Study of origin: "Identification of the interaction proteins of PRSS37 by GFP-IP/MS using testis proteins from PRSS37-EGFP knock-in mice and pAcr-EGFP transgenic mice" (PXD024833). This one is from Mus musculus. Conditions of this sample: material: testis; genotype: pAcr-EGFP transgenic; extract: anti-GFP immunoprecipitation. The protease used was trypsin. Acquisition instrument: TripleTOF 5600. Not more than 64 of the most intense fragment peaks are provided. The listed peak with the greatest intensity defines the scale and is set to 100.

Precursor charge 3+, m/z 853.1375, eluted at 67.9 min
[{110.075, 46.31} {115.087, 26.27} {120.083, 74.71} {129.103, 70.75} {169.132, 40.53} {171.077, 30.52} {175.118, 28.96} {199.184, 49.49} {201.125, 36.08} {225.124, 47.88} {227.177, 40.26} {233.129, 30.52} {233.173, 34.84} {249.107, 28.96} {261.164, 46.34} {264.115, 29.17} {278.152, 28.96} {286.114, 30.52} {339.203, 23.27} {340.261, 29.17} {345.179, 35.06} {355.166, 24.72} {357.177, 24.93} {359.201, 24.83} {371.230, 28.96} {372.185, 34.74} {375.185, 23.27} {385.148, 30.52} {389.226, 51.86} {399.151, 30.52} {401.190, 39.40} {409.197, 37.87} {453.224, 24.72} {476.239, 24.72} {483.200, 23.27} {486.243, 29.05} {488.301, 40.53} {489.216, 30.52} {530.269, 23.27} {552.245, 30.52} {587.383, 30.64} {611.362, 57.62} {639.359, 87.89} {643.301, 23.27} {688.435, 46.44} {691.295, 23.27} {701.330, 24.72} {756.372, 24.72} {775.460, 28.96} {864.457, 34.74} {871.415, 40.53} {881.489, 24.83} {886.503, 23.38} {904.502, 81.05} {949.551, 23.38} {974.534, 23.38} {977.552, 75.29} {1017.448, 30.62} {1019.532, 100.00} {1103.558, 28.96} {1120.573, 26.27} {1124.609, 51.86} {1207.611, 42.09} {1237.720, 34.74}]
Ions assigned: {"175.118": "y1 +R", "587.383": "y5", "688.435": "y6 +T", "775.460": "y7 +S", "904.502": "y8 +E", "1019.532": "y9 +D", "1120.573": "y10 +T", "1207.611": "y11 +S", "261.164": "b2 +FL", "639.359": "b5 +QLH", "864.457": "b7 +PQ", "977.552": "b8 +I", "1124.609": "b9 +F", "1237.720": "b10 +L", "886.503": "y8-H2O", "1103.558": "y10-NH3", "372.185": "b3-NH3", "611.362": "a5", "949.551": "a8", "339.203": "internal PQI", "375.185": "internal STVS", "120.083": "F immonium"}
Candidates, best first:
1. FLQLHPQIFLLSTDESTVSLLR [99%]
Theoretical neutral mass: 2556.3952 Da | Bonds covered: 14 of 21 | Source protein: Ubiquitin carboxyl-terminal hydrolase 40 (Usp40, Q8BWR4) | Protein's organism: Mus musculus | Neutral mass: 2556.391 Da